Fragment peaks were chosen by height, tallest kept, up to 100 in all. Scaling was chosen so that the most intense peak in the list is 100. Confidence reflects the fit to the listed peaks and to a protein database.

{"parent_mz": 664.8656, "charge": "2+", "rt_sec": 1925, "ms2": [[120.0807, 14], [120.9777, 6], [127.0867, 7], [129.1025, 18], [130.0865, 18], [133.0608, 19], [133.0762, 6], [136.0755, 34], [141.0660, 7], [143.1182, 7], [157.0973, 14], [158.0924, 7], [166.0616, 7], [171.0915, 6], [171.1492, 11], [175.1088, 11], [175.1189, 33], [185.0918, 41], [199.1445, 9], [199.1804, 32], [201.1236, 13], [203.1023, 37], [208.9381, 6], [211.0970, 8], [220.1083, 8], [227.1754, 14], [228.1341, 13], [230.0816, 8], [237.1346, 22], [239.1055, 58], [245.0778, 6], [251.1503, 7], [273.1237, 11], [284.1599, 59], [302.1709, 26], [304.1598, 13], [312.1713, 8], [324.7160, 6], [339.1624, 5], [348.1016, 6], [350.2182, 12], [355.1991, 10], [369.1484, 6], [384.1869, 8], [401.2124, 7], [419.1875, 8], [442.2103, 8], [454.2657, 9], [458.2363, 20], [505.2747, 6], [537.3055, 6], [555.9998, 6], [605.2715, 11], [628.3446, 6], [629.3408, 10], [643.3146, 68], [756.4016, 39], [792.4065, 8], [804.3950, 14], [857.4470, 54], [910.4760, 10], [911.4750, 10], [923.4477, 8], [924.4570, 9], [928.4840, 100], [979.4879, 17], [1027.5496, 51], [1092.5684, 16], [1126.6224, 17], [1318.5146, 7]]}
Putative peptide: TTVVATLGQGPER, probability 0.90
Chemical formula: C56H97N17O20 | Theoretical neutral mass: 1327.7096 Da | Protein match: Glycogen synthase kinase-3 alpha (GSK3A, P49840) | Species: Homo sapiens | Measured neutral mass: 1327.717 Da | Order not fixed by the main ion series: G8-Q9
Peaks accounted for: y1-NH3 158.0924, VV-CO internal 171.1492, a2 175.1088, y1 175.1189, b2-H2O 185.0918, VV internal 199.1445, TV internal 201.1236, b2 203.1023, b3-H2O 284.1599, b3 302.1709, y2 304.1598, y3-NH3 384.1869, y3 401.2124, b5-H2O 454.2657, y4 458.2363, y10-H2O++ 505.2747, y6 643.3146, y7 756.4016, y8 857.4470, y9-H2O 910.4760, b10-NH3 911.4750, y9 928.4840, y10 1027.5496, y11 1126.6224

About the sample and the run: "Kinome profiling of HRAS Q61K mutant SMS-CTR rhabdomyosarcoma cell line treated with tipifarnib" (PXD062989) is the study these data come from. The analysed material came from Homo sapiens. The sample: strain: SMS-CTR; material: rhabdomyosarcoma cell line; genotype: HRAS Q61K mutant; extract: multiplexed kinase inhibitor bead enrichment. Protein digestion was performed with trypsin. Acquisition: HCD on Q Exactive HF.